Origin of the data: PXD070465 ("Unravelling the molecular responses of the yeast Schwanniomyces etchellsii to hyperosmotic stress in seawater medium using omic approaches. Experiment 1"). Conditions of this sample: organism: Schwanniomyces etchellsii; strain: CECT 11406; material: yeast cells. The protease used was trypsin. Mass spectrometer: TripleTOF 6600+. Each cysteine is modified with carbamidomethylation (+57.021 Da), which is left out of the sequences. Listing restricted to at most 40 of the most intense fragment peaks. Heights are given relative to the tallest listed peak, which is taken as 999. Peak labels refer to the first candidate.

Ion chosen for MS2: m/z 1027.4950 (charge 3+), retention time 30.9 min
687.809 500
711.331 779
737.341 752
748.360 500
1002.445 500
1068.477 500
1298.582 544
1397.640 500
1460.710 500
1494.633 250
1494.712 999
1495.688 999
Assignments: 1494.71 (y13) | 711.33 (y6) | 737.34 (b13^2) | 1298.58 (y11) | 1068.48 (y9) | 1397.64 (y12)
Proposed peptides:
1) VPIFLRDGEEDSDIPVETDEIFNSTSR | 60%
2) something else | 40%